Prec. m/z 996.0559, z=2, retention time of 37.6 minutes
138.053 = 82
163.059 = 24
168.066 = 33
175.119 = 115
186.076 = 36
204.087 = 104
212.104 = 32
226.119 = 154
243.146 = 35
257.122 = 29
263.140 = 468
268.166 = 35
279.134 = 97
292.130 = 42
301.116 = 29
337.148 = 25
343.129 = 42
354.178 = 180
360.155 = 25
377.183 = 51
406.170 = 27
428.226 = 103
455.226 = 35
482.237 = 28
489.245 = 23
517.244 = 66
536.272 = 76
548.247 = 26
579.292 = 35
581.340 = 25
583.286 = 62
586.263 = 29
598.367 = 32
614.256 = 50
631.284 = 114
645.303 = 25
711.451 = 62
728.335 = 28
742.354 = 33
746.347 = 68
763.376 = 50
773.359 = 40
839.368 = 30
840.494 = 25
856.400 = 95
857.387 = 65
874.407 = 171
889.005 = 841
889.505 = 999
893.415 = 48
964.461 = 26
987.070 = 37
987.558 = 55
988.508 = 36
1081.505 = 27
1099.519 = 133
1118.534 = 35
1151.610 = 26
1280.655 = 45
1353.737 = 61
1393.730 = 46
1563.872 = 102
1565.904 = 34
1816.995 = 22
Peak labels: y1 175.119, int PGG 212.104, int LPG 268.166, b4 428.226, y6-NH3 581.340, y6 598.367, y7 711.451, y8 840.494, y17++ 889.005, y17++ M+1 889.505, b11 1151.610, b12 1280.655, y13 1353.737, b13 1393.730, y15 1563.872, b18 1816.995
Best match: VDGRPLPSSVE[Methyl]ELPGGVLR - very weak, 35%
Neutral mass: 1990.097 Da

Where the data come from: The peptides come from proteins digested with trypsin. Acquisition instrument: Q Exactive HF.